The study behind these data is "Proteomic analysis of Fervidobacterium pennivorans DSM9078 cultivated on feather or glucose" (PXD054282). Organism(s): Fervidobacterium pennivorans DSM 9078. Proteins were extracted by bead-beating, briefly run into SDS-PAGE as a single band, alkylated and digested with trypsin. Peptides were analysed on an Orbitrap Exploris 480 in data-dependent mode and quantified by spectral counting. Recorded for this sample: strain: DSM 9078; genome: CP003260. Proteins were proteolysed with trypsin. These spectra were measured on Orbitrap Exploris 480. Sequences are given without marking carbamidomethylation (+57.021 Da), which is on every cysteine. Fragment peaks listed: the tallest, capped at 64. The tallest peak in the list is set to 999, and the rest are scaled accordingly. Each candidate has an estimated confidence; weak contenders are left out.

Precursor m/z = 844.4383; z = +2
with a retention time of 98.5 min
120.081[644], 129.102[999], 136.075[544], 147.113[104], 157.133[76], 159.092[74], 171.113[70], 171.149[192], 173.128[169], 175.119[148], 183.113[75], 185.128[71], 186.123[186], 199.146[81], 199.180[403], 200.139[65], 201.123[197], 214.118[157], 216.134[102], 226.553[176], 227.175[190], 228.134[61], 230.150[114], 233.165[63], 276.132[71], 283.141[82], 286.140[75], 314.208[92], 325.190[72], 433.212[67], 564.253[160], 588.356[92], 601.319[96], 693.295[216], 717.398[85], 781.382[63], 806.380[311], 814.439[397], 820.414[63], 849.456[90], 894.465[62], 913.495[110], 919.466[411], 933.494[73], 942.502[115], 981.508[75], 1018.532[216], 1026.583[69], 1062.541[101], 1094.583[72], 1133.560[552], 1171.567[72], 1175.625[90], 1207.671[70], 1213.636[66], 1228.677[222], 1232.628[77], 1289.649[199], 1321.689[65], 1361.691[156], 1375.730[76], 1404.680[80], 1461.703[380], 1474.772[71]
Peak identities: 175.119 is y1+, 199.180 is a2+, 227.175 is b2+, 286.140 is int(LGD), 433.212 is y4+, 564.253 is y5+, 693.295 is y6+, 806.380 is y7+, 919.466 is y8+, 1018.532 is y9+, 1133.560 is y10+, 1232.628 is y11+, 1289.649 is y12+, 1404.680 is y13+, 1461.703 is y14+
Best candidate: LLGDGVDVLLEMSGNR (confidence 0.99)
PTMs: none
Molecular formula: C71H122N20O25S
Theoretical neutral mass: 1686.8611 Da
Precursor error: +0.6 ppm
Intensity explained: 33%
Bonds covered: 12 of 15
Protein's organism: Fervidobacterium pennivorans